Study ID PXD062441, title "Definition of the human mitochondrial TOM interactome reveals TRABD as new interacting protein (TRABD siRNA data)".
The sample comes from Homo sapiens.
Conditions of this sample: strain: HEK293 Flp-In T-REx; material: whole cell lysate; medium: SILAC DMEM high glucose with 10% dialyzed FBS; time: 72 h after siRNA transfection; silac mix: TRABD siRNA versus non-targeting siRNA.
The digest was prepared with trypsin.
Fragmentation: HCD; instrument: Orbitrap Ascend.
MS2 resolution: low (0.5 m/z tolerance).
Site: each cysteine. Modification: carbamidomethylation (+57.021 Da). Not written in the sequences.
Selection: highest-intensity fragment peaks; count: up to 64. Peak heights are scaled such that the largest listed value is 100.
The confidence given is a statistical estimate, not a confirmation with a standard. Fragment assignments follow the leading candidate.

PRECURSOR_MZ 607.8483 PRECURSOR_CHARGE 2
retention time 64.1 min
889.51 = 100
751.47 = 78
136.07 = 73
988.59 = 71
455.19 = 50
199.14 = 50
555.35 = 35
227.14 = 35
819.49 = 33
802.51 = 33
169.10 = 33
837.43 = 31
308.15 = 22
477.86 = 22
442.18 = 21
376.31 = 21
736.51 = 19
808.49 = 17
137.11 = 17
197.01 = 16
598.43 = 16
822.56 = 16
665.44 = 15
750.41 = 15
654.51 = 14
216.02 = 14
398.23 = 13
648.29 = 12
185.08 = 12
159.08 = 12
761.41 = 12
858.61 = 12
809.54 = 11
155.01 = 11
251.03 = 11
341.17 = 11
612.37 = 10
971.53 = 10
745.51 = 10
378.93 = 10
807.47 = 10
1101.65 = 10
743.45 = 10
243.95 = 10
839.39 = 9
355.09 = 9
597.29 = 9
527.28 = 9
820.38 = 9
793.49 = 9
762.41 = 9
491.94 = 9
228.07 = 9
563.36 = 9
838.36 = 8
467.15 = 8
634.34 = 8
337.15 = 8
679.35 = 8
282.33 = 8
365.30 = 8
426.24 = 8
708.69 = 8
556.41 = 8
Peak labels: 185.08 (y1), 598.43 (y5), 745.51 (y6), 802.51 (y7), 889.51 (y8), 988.59 (y9), 1101.65 (y10), 227.14 (b2), 971.53 (y9-NH3), 199.14 (a2), 159.08 (imm(W))
Match: LLVSGFWGVAR(+10) [confident, 99%]
Modifications: a heavy SILAC label on R11; Share of listed intensity explained: 29%; Bond coverage: 7 of 10; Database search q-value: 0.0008; Protein match: 7-dehydrocholesterol reductase (DHCR7, Q9UBM7); Protein positions: 394-404; Measured neutral mass: 1213.682 Da; Order taken from the database: W7-A10